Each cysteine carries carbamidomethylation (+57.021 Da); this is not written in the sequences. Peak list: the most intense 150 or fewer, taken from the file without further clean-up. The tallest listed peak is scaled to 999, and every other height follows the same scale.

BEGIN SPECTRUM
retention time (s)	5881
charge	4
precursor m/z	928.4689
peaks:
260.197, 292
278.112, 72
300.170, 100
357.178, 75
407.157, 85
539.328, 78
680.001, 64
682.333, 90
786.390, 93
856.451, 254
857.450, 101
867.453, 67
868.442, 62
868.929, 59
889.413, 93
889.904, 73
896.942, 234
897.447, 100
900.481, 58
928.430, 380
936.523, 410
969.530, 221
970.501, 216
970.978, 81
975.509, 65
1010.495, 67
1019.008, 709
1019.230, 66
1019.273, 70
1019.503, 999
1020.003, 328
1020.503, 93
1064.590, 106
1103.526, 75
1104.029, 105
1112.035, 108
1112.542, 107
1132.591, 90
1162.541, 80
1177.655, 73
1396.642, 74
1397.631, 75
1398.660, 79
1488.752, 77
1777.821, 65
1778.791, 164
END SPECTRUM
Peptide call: LANSKQDVIYNELWPFGTSALGNRPQESYGDLK
Match confidence: 90%
Chemical formula: C166H252N44O53 | Theoretical neutral mass: 3709.8376 Da | Precursor error: +2.4 ppm | Explained intensity: 58% | Cleavages seen: 9 of 32 | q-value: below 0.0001 | Source protein: Dextranase (dexA, Q54443) | Protein's organism: Streptococcus mutans | Observed mass: 3709.846 Da
Ions assigned:
y2+	260.197
y6+	682.333
b8+	856.451
b8+ iso1	857.450
y16++	868.442
y17++	896.942
y17++ iso1	897.447
b9+	969.530
b27+++	1010.495
y19++	1019.008
y19++ iso1	1019.503
y19++ iso2	1020.003
y19++ iso3	1020.503
y20-NH3++	1103.526
y20-NH3++ iso1	1104.029
y20++	1112.035
y20++ iso1	1112.542
b10+	1132.591
b13+	1488.752

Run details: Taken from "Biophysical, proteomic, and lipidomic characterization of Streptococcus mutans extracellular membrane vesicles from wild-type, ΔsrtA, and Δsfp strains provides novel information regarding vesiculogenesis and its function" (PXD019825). The specimen is from Streptococcus mutans serotype C. Recorded for this sample: material: cytoplasmic membrane; medium: Terleckyj defined medium; genotype: srtA deletion. Cleavage enzyme: trypsin. MS used: Q Exactive HF.